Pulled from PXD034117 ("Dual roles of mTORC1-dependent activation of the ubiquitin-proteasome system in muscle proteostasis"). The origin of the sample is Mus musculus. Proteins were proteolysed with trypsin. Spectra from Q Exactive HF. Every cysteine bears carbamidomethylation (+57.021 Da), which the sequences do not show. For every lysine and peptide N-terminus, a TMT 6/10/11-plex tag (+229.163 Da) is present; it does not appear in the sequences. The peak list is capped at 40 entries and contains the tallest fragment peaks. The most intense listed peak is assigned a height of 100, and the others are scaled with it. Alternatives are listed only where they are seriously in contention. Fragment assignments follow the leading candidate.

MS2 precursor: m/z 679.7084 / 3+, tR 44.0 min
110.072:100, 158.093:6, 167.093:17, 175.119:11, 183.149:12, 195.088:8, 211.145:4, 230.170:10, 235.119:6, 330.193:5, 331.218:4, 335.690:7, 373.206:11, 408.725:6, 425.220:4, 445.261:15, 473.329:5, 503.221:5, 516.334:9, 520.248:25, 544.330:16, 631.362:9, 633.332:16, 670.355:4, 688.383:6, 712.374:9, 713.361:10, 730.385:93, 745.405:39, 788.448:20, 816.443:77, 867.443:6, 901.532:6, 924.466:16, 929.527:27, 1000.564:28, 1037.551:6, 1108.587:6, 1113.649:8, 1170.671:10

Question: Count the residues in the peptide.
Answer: Its length is 20 residues.

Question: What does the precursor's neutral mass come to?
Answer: Using (m/z − 1.00728) × 3, the mass is 2036.103 Da.

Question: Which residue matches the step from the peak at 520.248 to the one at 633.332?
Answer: They sit 113.084 apart, and that matches leucine or isoleucine (L/I) (residue mass 113.084).

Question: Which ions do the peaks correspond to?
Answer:
175.12,y1
520.25,y6
633.33,y7
730.39,y8
867.44,y9
924.47,y10
1037.55,y11
1108.59,y12
331.22,b1
445.26,b2
544.33,b3
631.36,b4
688.38,b5
745.41,b6
816.44,b7
929.53,b8
1000.56,b9
1113.65,b10
1170.67,b11
158.09,y1-NH3
503.22,y6-NH3
712.37,y8-H2O
713.36,y8-NH3
425.22,y9-H2O 2+
516.33,a3
788.45,a7
901.53,a8
167.09,int. GH-CO
183.15,int. PL-CO
195.09,int. GH
211.15,int. PL
235.12,int. HP
110.07,immonium H
230.17,whole tag

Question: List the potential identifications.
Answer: TNVSGGAIALGHPLGGSGSR
Est. probability: 0.99

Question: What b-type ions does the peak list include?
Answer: b1, b2, b3, b4, b5, b6, b7, b8, b9, b10 and b11.

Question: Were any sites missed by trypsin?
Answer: No.

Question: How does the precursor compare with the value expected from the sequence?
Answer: Theory gives m/z 679.7061; the error is then +3.3 ppm.